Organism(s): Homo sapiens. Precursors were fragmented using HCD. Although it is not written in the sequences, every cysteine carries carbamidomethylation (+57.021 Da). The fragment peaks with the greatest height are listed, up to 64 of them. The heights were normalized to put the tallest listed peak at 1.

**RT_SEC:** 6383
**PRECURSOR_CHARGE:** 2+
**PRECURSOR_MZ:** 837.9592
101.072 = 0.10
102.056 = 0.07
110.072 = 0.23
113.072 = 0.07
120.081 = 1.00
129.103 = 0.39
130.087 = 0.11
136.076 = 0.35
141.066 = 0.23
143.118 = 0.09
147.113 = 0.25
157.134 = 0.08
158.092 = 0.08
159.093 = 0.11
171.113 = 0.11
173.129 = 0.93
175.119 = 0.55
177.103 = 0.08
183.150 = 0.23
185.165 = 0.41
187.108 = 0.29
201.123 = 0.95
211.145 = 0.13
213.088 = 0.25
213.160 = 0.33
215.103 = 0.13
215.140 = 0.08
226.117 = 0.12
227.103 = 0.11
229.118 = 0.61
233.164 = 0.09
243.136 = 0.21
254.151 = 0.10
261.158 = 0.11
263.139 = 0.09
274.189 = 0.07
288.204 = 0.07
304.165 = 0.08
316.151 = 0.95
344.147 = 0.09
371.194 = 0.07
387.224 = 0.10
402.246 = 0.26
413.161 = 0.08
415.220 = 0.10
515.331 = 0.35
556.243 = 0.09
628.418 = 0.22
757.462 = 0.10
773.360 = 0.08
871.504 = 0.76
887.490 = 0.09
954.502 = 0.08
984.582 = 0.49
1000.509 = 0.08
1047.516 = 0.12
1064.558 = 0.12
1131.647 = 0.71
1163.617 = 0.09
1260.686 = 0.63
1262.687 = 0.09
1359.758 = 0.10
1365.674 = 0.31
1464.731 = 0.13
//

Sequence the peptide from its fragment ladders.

The precursor ion at m/z 837.9592 carries charge 2+, so its neutral mass is 1673.904 Da.

y ladder, read from the C-terminal end, beginning with water plus a proton (19.018):
y1 175.119: +156.101 = R
y2 288.204: +113.085 = L/I
y3 402.246: +114.042 = N
y4 515.331: +113.085 = L/I
y5 628.418: +113.087 = L/I
y6 757.462: +129.044 = E
y7 871.504: +114.042 = N
y8 984.582: +113.078 = L/I
y9 1131.647: +147.065 = F
y10 1260.686: +129.039 = E
y11 1359.758: +99.072 = V
MH+ exceeds the last y ion by 315.15, corresponding to unidentified residues

From the N-terminus, the b series, with one proton (1.007) as its origin:
b2 201.123: +200.116 = perhaps L/I + S, or T + V (order unknown)
b3 316.151: +115.028 = D
b4 415.220: +99.069 = V
b 1047.516: +632.296 = unidentified residues

Partial sequence: [gap 200.116]DVEFLNELLNLR. Any L could be I.

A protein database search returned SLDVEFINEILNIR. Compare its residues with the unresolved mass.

200.116 Da is SL, whose residues add up to 200.116.
Peptide mass: 1673.899 Da (calculated).

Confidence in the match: near certain
Peak assignments:
y1	175.12
y2	288.20
y3	402.25
y4	515.33
y5	628.42
y6	757.46
y7	871.50
y8	984.58
y9	1131.65
y10	1260.69
y11	1359.76
b2	201.12
b3	316.15
b4	415.22
b9	1047.52
y1-NH3	158.09
a2	173.13
a4	387.22
int(DV-CO)	187.11
int(DV)	215.10
int(EI-CO)	215.14
int(LD)	229.12
int(FI-CO)	233.16
int(EI)	243.14
int(FI)	261.16
int(DVE)	344.15
imm. E	102.06
imm. F	120.08